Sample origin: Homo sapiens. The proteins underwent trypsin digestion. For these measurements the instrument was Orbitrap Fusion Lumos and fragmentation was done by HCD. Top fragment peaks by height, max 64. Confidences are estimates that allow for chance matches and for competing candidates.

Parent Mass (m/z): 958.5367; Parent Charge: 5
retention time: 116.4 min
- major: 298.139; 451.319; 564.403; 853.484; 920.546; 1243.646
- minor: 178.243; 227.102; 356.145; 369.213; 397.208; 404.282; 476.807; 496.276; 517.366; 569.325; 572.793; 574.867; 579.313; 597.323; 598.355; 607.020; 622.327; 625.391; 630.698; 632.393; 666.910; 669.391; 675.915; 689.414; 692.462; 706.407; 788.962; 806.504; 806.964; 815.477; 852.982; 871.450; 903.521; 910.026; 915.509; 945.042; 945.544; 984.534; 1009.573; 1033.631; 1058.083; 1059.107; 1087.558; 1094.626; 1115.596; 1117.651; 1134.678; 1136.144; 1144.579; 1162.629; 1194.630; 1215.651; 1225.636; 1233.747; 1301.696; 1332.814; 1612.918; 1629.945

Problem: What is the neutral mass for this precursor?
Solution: 4787.647 Da, which is the difference m/z − 1.00728 multiplied by 5.

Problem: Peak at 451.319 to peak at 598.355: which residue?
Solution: Observed 147.036, residue mass 147.035, matched to methionine (M) with oxidation.

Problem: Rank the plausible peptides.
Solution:
1. (tmtpro)-QSK(tmtpro)PVTTPEEIAQVATISANGDK(tmtpro)EIGNIISDAM(ox)K(tmtpro) - very strong

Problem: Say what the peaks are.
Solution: 451.32 y1, 853.48 b10²⁺, 675.92 b7²⁺, 945.54 b12²⁺, 1009.57 b13²⁺, 910.03 b11²⁺, 1194.63 y8-NH3, 1059.11 b14²⁺, 871.45 y5, 496.28 int PVTTP, 574.87 b5²⁺, 476.81 b3²⁺, 1094.63 b15²⁺, 1136.14 b16-H2O²⁺, 669.39 y3, 625.39 b6²⁺, 356.15 int PEE, 1332.81 b7-H2O, 598.36 y2, 788.96 b9²⁺, 1058.08 y14²⁺, 984.53 y6, 666.91 b7-H2O²⁺, 597.32 y8-H2O²⁺

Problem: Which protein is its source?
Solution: 60 kDa heat shock protein, mitochondrial (HSPD1, P10809), residues 158 to 191.

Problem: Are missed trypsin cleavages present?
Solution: Number missed: 1, directly after K23.

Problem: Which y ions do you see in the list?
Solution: y1, y2, y3, y5, y6 and y14.